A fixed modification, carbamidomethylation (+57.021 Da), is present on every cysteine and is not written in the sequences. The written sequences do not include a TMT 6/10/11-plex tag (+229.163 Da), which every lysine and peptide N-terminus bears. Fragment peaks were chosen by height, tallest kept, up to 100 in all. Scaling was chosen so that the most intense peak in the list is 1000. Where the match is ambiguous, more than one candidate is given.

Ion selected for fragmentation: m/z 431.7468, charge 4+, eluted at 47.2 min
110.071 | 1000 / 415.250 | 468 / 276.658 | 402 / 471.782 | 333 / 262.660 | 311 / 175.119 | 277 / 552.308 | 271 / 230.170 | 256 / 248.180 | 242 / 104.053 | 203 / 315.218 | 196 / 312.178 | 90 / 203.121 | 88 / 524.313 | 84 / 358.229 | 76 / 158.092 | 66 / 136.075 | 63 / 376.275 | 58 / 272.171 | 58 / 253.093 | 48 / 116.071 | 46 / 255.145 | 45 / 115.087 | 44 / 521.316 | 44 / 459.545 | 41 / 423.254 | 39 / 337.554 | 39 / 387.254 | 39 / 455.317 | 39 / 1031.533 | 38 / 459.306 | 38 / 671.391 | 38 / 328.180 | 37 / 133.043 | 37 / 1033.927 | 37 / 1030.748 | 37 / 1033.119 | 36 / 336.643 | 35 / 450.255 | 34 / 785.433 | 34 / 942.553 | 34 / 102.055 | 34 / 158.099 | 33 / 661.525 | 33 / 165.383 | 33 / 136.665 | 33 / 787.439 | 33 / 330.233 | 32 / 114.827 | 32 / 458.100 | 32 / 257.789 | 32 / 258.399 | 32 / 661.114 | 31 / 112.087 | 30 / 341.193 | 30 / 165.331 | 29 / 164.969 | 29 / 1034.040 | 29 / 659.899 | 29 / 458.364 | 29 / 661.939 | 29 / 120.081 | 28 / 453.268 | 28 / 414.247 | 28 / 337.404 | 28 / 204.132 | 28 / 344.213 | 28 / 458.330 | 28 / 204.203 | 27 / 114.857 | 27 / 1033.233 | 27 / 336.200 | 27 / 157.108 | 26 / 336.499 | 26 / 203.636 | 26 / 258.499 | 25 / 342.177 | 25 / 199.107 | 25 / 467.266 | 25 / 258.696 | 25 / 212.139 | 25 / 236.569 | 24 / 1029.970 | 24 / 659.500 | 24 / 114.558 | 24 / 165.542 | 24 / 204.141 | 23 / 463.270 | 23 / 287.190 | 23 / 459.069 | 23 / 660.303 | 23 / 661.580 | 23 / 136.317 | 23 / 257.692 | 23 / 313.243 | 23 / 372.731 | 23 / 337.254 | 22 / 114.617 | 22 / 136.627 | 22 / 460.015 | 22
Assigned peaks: y1 +R (175.119), y2 +P (272.171), y3^2 +K (315.218), y4^2 +D (372.731), y5^2 +T (423.254), y6 +P (942.553), y6^2 (471.782), y7^2 +V (521.316), b1 +G (287.190), b2 +A (358.229), b3 +G (415.250), b4 +H (552.308), b4^2 (276.658), b5^2 +M (342.177), y1-H2O (157.108), y1-NH3 (158.092), y2-NH3 (255.145), y5-H2O^2 (414.247), y6-NH3^2 (463.270), a2 (330.233), a3 (387.254), a4 (524.313), internal PT (199.107), internal KP (455.317), internal PTDK (671.391), immonium M (104.053), immonium H (110.071), immonium R-NH3 (112.087), whole tag (230.170)
Top hit: GAGHMVPTDKPR
Estimated confidence: 0.99
Modifications: only the fixed ones
Calculated mass: 1722.9605 Da
Precursor error: -1.4 ppm
Share of listed intensity explained: 60%
Backbone bonds with an ion: 11 of 11
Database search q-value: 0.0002
Source protein: Lysosomal protective protein (Ctsa, P16675)
Position in protein: 448-459
Measured neutral mass: 1722.958 Da
Order taken from the database: none

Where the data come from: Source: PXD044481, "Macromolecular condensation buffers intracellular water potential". Biological source: Mus musculus. Experimental condition: material: primary lung fibroblasts; tmt channels: control, hypoosmotic, hyperosmotic, low temperature, high temperature (duplicates) mixed in one run. Protein cleavage by trypsin. Spectra from Q Exactive, fragmentation method HCD.